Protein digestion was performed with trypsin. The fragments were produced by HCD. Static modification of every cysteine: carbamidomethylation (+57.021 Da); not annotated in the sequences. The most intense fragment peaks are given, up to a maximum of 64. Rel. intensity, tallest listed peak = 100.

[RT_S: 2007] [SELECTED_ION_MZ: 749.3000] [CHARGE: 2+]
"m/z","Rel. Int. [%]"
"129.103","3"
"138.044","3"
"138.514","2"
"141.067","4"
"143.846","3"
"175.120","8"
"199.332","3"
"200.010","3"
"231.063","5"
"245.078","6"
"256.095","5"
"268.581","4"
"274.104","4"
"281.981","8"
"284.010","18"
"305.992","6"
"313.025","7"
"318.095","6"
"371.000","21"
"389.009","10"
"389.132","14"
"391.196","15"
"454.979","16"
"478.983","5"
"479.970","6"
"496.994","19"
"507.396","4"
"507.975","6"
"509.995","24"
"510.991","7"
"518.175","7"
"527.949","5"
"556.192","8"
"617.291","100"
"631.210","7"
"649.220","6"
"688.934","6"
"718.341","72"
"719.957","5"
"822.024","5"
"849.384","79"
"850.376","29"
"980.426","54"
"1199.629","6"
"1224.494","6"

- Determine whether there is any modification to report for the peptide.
  No, there is none to report.

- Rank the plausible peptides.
    ASDDEMMTPESER (0.99)

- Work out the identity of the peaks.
  141.07 -> b2-H2O | 175.12 -> y1 | 231.06 -> int DD | 245.08 -> int DE | 256.10 -> b3-H2O | 274.10 -> b3 | 318.10 -> int SDD | 389.13 -> b4 | 391.20 -> y3 | 518.18 -> b5 | 617.29 -> y5 | 631.21 -> b6-H2O | 649.22 -> b6 | 718.34 -> y6 | 849.38 -> y7 | 980.43 -> y8 | 1224.49 -> y10

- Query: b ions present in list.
  b3, b4, b5 and b6.

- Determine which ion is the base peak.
  The signal at m/z 617.291 is annotated y5: the last 5 residues (PESER), charge 1+.